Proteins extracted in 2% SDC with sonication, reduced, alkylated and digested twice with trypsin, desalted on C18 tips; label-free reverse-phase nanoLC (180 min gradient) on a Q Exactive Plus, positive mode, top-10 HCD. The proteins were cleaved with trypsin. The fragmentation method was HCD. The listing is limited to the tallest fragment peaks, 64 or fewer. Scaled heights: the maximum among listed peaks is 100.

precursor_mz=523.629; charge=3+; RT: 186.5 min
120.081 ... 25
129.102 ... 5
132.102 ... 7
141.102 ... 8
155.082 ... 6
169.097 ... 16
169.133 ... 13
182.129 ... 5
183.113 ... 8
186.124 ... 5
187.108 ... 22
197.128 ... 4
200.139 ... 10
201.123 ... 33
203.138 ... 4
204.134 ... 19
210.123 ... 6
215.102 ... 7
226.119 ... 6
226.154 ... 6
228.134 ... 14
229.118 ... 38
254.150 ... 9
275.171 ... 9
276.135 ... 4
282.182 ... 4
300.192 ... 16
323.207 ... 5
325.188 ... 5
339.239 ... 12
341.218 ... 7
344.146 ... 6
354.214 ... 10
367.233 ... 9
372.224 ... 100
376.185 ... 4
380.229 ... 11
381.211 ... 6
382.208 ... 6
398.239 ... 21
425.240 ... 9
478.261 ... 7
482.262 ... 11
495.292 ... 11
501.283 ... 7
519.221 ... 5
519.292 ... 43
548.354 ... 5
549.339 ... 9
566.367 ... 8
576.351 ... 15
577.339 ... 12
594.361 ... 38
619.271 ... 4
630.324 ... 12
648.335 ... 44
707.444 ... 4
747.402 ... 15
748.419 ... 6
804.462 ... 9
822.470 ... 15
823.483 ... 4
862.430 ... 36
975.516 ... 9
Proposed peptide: QVIGPVLDVEFPAGK 0.99
Molecular formula: C73H117N17O21 | Measured neutral mass: 1567.865 Da | Order not shown by the fragments: Q1-V2, G14-K15
Assignments:
120.081 immonium F
129.102 y1-H2O+
141.102 internal PA-CO
155.082 internal GP
169.097 internal PA
169.133 internal PV-CO
186.124 y2-H2O+
187.108 y2-NH3+
197.128 internal PV
200.139 a2+
201.123 internal LD-CO
204.134 y2+
210.123 b2-H2O+
215.102 internal DV
226.119 internal PAG
228.134 b2+
229.118 internal LD
254.150 internal GPV
275.171 y3+
323.207 b3-H2O+
341.218 b3+
344.146 internal DVE
354.214 y4-H2O+
367.233 internal VIGP
372.224 y4+
376.185 internal VEF
380.229 b4-H2O+
381.211 b4-NH3+
398.239 b4+
425.240 internal PVLD
478.261 b5-NH3+
495.292 b5+
519.292 y5+
566.367 a6+
576.351 b6-H2O+
577.339 b6-NH3+
594.361 b6+
630.324 y6-H2O+
648.335 y6+
707.444 b7+
747.402 y7+
804.462 b8-H2O+
822.470 b8+
862.430 y8+
975.516 y9+